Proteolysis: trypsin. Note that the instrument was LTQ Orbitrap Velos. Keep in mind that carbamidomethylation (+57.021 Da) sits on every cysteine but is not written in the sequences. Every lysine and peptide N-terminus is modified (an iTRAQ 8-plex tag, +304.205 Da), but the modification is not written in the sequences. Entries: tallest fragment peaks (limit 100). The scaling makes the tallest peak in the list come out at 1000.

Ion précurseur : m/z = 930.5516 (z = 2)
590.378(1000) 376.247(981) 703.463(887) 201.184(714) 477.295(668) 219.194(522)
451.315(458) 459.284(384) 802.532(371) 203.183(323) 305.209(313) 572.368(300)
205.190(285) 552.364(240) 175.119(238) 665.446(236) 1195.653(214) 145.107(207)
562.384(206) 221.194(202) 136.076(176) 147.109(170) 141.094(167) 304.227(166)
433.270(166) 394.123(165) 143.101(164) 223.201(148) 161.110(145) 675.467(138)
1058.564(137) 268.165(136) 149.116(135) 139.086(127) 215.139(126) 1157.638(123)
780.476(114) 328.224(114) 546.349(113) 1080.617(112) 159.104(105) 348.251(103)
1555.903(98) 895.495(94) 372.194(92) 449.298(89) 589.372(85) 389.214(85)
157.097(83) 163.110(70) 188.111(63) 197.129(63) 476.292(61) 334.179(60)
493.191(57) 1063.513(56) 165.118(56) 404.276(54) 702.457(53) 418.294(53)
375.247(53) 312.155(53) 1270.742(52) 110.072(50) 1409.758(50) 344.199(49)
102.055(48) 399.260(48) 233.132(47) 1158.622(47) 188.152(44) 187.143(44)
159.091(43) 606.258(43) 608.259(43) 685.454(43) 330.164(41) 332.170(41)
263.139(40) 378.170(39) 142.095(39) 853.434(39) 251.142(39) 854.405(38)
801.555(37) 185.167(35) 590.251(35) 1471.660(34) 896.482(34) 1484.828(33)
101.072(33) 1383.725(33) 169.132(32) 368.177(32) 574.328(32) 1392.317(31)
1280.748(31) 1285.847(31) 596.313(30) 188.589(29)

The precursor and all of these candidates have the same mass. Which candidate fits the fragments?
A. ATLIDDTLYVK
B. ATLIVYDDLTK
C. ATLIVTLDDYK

(B)

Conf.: firm, 99%
Annotation: 451.315 y_1; 552.364 y_2; 665.446 y_3; 780.476 y_4; 895.495 y_5; 1058.564 y_6; 1157.638 y_7; 1484.828 y_10; 376.247 b_1; 477.295 b_2; 590.378 b_3; 703.463 b_4; 802.532 b_5; 1080.617 b_7; 1195.653 b_8; 1409.758 b_10; 459.284 b_2-18; 572.368 b_3-18; 685.454 b_4-18; 348.251 a_1; 449.298 a_2; 562.384 a_3; 675.467 a_4; 187.143 internal TL-28; 197.129 internal TL-18; 215.139 internal TL; 263.139 internal VY; 312.155 internal DLT-18; 328.224 internal TLI; 330.164 internal DLT; 394.123 internal YDD; 493.191 internal VYDD; 136.076 Imm-Y; 305.209 whole tag